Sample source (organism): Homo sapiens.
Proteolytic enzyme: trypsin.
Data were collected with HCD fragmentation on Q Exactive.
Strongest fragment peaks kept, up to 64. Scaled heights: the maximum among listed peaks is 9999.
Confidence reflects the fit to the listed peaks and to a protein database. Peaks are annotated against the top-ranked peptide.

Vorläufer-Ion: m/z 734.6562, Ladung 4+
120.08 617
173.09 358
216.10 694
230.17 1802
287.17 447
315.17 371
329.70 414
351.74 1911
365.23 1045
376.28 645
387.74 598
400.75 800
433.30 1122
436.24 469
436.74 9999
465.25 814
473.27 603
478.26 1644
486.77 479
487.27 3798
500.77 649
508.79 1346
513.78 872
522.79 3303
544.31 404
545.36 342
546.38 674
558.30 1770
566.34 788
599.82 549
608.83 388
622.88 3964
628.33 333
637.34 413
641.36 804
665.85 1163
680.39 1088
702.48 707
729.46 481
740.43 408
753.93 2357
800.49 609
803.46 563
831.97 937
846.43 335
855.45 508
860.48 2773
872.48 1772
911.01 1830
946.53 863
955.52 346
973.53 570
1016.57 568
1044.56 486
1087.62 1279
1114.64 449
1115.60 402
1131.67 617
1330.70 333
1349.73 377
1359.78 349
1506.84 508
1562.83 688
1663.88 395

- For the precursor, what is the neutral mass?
  2934.596 Da, where the mass equals 4 times (m/z − 1.00728).

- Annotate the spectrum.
  120.08 is immonium F, 173.09 is int TA, 216.10 is int GTG, 230.17 is intact tag, 315.17 is int ISN, 329.70 is b5^2, 351.74 is y4^2, 376.28 is y1, 433.30 is y2, 436.74 is b7^2, 478.26 is b8-H2O^2, 487.27 is b8^2, 513.78 is b9-H2O^2, 522.79 is b9^2, 546.38 is y3, 558.30 is b10^2, 566.34 is y8^2, 599.82 is b11-H2O^2, 608.83 is b11^2, 622.88 is y9^2, 628.33 is b12-H2O^2, 637.34 is b12^2, 641.36 is b5-NH3, 665.85 is b13^2, 680.39 is y10^2, 702.48 is y4, 740.43 is b6-NH3, 753.93 is y11^2, 800.49 is y5-NH3, 803.46 is y12^2, 831.97 is y13^2, 846.43 is b16^2, 855.45 is b7-NH3, 860.48 is y14^2, 872.48 is b7, 911.01 is y15^2, 946.53 is y16^2, 955.52 is b8-H2O, 973.53 is b8, 1016.57 is a9, 1044.56 is b9, 1114.64 is y8-NH3, 1115.60 is b10, 1131.67 is y8, 1330.70 is b13, 1359.78 is y10, 1506.84 is y11

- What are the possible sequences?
  #1 (+229.16)-RGTGGVDTAATGGVFDISNLDRLGK(+229.16) (prob. 0.99)

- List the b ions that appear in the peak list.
  b5, b7, b8, b9, b10, b11, b12, b13 and b16.

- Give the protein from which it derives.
  Creatine kinase U-type, mitochondrial (CKMT1A, P12532), residues 353 to 377.

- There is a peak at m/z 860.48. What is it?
  Ion y14^2 is the peak at m/z 860.48: the last 14 residues (GGVFDISNLDRLGK), charge 2+.

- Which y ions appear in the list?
  y1, y2, y3, y4, y8, y9, y10, y11, y12, y13, y14, y15 and y16.